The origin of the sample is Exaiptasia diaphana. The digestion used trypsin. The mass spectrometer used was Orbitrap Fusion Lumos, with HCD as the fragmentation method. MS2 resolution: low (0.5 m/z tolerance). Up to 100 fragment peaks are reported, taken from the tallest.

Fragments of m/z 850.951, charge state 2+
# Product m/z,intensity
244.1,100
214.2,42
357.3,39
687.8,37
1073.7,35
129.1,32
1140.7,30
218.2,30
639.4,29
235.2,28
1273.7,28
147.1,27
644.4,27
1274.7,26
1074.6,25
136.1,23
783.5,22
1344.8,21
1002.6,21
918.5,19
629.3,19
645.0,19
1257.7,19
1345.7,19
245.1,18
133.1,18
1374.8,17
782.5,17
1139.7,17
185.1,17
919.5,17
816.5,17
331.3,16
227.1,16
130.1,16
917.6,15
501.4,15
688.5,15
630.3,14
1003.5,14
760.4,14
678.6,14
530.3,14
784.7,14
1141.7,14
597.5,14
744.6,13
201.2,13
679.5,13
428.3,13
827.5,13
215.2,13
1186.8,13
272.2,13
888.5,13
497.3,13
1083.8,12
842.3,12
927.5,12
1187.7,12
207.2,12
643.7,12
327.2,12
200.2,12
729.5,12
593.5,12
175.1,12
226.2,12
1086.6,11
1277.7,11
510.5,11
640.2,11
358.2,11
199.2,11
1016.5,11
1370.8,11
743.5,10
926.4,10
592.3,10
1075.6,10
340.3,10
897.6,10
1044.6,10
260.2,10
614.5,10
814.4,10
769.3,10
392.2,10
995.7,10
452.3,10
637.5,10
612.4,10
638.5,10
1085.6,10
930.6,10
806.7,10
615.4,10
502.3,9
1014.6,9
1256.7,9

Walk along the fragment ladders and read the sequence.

Precursor neutral mass is 1699.887 Da (m/z 850.951, charge state 2+).

With water plus a proton (19.018) as the starting point, the y ladder from the C-terminus reads:
y1 147.1: +128.1 = K/Q
y2 260.2: +113.1 = L/I
y4 510.5: +250.3 = perhaps H + L/I, or S + Y (order unknown)
y5 597.5: +87.0 = S
y6 760.4: +162.9 = Y
y7 888.5: +128.1 = K/Q
y8 1002.6: +114.1 = N
y9 1073.7: +71.1 = A
y10 1186.8: +113.1 = L/I
y11 1273.7: +86.9 = S
y12 1344.8: +71.1 = A
Gap from the last y ion to MH+: 356.1 = residues not identified by this step

b ladder, starting at 1.007 for a proton, read from the N-terminus:
b2 244.1: +243.1 = perhaps D + K/Q, or E + N, or G + W, or R + S (order unknown)
b3 357.3: +113.2 = L/I
b4 428.3: +71.0 = A

Putting the steps together: <243.1>LASLAN(K/Q)YS<250.3>L(K/Q). This is not a full sequence. L is written for L/I.

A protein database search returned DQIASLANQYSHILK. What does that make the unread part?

DQ accounts for the 243.1 gap (calc. 243.086).
HI accounts for the 250.3 gap (calc. 250.143).
The peptide's calculated mass is 1699.889 Da.

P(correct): 0.99
Peak labels:
ion	m/z
b2	244.1
b3	357.3
y9	1073.7
y1-H2O	129.1
y11	1273.7
y1	147.1
y11 M+1	1274.7
y9 M+1	1074.6
imm Y	136.1
y12	1344.8
y8	1002.6
y12 M+1	1345.7
b2-NH3	227.1
y8 M+1	1003.5
y6	760.4
y5	597.5
b4	428.3
y10	1186.8
y7	888.5
b5-H2O	497.3
y10 M+1	1187.7
y13 2+	729.5
b2-H2O	226.2
b10-H2O	1086.6
y4	510.5
b3 M+1	358.2
b3-NH3	340.3
y2	260.2
y11 2+	637.5
y11-NH3	1256.7